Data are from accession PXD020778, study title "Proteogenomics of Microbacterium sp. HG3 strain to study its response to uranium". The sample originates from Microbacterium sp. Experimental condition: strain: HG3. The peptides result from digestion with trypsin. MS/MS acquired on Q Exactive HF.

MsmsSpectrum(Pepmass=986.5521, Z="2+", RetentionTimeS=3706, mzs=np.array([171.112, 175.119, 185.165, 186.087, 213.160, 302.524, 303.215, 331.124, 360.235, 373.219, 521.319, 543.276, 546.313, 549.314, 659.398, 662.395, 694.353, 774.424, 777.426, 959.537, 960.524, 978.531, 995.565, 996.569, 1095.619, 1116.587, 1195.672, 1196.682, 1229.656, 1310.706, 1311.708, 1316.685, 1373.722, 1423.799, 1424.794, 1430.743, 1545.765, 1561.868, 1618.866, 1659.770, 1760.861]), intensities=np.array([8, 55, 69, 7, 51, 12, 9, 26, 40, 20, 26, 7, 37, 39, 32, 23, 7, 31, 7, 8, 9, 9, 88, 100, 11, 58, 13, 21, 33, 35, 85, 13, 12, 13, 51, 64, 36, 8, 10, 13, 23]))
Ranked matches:
- VAIAGHIDTVPINANLPTR, probability 0.90
Modifications: none
Cleavages seen: 7 of 18
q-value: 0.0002
Measured neutral mass: 1971.090 Da
Explained peaks: b2 (171.112), y1 (175.119), y3 (373.219), a6 (521.319), b6 (549.314), b7 (662.395), b8 (777.426), b10-H2O (959.537), y9-NH3 (978.531), y9 (995.565), y9+i (996.569), y11 (1195.672), y12 (1310.706), y13 (1423.799)
Further peaks fit a co-eluting peptide: VITNDGGSIENVDIWGKR, charge 2, m/z 987.01; its peaks: b2 (213.160), y2 (303.215), y3 (360.235), b5 (543.276), y4 (546.313), y5 (659.398), y6 (774.424), y10 (1229.656), y12 (1373.722), y13 (1430.743), y14 (1545.765), y16 (1760.861)